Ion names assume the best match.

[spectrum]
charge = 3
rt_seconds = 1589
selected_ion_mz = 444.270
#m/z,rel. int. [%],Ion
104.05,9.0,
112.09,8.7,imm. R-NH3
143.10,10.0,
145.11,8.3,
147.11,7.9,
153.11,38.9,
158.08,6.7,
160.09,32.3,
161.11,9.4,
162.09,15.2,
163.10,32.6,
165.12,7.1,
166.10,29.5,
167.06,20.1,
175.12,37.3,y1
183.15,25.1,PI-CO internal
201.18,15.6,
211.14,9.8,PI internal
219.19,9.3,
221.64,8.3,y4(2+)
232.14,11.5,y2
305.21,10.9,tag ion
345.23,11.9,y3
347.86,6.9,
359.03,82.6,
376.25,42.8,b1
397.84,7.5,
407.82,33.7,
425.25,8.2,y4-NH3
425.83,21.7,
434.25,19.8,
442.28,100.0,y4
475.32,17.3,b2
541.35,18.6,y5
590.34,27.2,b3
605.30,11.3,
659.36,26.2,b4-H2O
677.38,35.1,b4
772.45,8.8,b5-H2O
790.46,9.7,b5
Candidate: (itraq8)-AVDSLVPIGR [99%]
Modified residues: an iTRAQ 8-plex tag on the N-terminus | Chemical formula: C52[13C]7H103N16[15N]O17 | Theoretical neutral mass: 1329.7923 Da | Backbone bonds with an ion: 9 of 9 | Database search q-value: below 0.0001

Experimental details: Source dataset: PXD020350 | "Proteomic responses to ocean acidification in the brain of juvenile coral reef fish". Source species: Acanthochromis polyacanthus. The proteins were cleaved with trypsin. The experiment used Q Exactive HF as its mass spectrometer.